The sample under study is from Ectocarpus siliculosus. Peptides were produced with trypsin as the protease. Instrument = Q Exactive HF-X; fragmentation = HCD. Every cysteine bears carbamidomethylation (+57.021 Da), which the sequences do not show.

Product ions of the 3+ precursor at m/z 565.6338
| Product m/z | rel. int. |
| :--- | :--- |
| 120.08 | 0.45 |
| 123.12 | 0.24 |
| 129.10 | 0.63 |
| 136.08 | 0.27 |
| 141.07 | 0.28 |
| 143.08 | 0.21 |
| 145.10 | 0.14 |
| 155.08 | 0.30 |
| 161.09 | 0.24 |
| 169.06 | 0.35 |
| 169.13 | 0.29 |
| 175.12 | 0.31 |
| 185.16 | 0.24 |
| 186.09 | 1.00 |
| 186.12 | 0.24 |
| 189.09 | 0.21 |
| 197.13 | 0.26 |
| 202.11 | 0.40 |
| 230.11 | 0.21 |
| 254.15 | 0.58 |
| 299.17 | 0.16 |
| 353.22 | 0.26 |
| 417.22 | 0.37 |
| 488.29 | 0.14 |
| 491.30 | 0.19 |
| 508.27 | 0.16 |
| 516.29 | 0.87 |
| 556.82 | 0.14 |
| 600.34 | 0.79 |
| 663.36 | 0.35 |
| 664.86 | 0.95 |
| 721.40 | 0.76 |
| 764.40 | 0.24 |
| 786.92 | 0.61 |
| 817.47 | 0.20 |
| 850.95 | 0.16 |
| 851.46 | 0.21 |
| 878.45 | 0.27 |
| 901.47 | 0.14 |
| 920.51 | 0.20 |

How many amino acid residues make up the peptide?
15 amino acid residues.

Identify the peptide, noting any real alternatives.
STPGVVYINTFVNQR
Conf.: 0.99
Not ruled out: n/a

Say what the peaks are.
120.08 = imm(F), 136.08 = imm(Y), 161.09 = a2, 175.12 = y1, 189.09 = b2, 254.15 = internal-PGV, 353.22 = internal-PGVV, 417.22 = y3, 516.29 = y4, 663.36 = y5, 764.40 = y6, 878.45 = y7